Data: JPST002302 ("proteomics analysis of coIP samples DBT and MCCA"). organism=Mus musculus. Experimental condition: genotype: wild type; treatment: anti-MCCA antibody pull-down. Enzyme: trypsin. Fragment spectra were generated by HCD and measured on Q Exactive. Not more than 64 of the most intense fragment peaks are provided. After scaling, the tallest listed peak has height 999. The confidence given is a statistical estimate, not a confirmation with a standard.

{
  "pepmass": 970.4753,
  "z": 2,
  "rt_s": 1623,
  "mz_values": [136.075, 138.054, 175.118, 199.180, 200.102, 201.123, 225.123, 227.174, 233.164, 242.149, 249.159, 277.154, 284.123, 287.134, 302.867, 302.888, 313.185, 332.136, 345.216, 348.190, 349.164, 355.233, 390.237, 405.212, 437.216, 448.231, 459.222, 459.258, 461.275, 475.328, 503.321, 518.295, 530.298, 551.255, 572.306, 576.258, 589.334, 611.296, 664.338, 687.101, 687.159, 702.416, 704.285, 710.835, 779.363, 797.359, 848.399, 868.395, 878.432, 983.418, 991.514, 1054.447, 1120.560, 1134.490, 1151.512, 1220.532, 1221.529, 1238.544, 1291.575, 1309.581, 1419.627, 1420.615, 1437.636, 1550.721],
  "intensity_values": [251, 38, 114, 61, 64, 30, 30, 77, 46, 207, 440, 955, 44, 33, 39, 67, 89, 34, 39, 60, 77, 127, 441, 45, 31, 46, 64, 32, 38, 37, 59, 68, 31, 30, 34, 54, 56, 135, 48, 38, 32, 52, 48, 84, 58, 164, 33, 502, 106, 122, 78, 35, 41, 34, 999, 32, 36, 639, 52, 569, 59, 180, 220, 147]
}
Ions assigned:
136.075,imm(Y)
175.118,y1
199.180,internal-IL-CO
200.102,internal-QA
227.174,internal-IL
242.149,internal-LQ
249.159,a2
277.154,b2
284.123,internal-PAD
287.134,internal-QAS
313.185,internal-LQA
332.136,y2-NH3
349.164,y2
355.233,internal-ILQ
390.237,b3
448.231,y3
475.328,a4
503.321,b4
518.295,internal-YILQ
576.258,y10²⁺
611.296,y4
702.416,b6
797.359,y6
868.395,y7
983.418,y8
1134.490,y10-NH3
1151.512,y10
1220.532,y11-H2O
1221.529,y11-H2O+i
1238.544,y11
1291.575,y12-H2O
1309.581,y12
1419.627,y13-H2O
1420.615,y13-NH3
1437.636,y13
1550.721,y14
Candidate sequences: {"LYILQASPADAGEYVC[+71.0371]R": "strong, 90%"}
PTMs: propionamide on C16 | Backbone bonds with an ion: 13 of 16 | Protein: Basement membrane-specific heparan sulfate proteoglycan core protein (Hspg2, E9PZ16) | Protein positions: 2296-2312 | Species: Mus musculus | Precursor neutral mass: 1938.936 Da